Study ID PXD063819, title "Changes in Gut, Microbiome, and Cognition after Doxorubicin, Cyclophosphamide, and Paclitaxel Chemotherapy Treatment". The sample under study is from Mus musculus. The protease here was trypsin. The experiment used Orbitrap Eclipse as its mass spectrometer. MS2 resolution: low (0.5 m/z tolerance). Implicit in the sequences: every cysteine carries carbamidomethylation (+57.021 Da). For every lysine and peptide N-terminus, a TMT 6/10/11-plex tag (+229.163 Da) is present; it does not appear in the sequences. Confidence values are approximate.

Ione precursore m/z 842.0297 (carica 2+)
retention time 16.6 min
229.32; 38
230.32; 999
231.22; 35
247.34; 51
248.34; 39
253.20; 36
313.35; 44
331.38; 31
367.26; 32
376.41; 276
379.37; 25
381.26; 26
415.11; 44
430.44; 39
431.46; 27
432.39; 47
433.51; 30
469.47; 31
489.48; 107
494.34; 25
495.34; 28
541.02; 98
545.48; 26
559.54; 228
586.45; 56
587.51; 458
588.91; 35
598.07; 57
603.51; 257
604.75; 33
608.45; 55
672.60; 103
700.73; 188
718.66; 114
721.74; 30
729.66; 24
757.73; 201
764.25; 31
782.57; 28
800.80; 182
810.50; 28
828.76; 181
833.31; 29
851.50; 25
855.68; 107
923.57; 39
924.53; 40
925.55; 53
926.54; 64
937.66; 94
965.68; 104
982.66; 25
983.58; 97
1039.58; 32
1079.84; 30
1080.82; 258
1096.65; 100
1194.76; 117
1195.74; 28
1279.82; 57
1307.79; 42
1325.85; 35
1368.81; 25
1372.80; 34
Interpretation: KLGAHDNLK (confidence 99%)
Calculated mass: 1682.0448 Da
Mass error: +0.0 ppm
Share of listed intensity explained: 57%
Backbone bonds with an ion: 8 of 8
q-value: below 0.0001
Protein match: Fatty acid-binding protein, intestinal (Fabp2, P55050)
Protein's organism: Mus musculus
Neutral mass: 1682.045 Da
Residues the ladder does not order: none
Identified fragments:
ion	m/z
y1+	376.41
y2+	489.48
b6++	541.02
a1+	559.54
y3-NH3+	586.45
b1+	587.51
y3+	603.51
a2+	672.60
b2+	700.73
y4+	718.66
a3+	729.66
b3+	757.73
b4+	828.76
precursor-H2O++	833.31
y5+	855.68
y6+	926.54
a5+	937.66
b5+	965.68
y7+	983.58
y8-NH3+	1079.84
b6+	1080.82
y8+	1096.65
b7+	1194.76
b7+ iso1	1195.74
b8+	1307.79